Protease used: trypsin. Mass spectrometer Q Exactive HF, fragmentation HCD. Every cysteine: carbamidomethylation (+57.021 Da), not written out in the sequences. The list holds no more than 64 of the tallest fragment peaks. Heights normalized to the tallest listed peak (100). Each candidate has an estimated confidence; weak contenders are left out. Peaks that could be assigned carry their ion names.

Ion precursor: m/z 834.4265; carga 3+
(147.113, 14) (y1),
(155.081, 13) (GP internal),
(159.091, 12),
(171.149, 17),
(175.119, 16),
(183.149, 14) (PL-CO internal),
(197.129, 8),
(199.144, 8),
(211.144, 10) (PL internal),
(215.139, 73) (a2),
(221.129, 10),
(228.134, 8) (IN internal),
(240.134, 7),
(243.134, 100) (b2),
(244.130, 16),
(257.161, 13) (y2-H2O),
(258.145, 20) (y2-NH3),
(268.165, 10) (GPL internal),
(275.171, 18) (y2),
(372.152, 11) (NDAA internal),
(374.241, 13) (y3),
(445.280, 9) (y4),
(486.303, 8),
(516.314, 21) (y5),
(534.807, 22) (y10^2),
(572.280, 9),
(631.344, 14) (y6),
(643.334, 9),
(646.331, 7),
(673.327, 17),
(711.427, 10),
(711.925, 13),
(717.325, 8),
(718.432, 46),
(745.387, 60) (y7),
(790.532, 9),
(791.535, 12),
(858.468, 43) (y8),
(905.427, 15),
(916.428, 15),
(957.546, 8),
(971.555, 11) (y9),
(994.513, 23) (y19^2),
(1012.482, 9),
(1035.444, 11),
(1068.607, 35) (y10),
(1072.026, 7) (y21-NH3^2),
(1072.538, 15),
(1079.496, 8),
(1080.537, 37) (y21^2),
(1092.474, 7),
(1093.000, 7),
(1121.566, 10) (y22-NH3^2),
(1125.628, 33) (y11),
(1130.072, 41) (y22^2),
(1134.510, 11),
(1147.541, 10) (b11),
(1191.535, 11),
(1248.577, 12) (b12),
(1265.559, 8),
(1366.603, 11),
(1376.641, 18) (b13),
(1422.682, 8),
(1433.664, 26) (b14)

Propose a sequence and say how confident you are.
LEVGDGFRDGTTQGPLINDAAVQK
Posterior probability: 99%
Alternative assignments: n/a

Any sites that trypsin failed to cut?
The sequence shows 1: after R8.

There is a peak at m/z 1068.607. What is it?
At m/z 1068.607 the ion is y10, which denotes the last 10 residues (PLINDAAVQK), charge 1+.

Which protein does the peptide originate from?
Succinate-semialdehyde dehydrogenase, mitochondrial (ALDH5F1, Q9SAK4), residues 358 to 381; number of other genes with the same peptide: 2.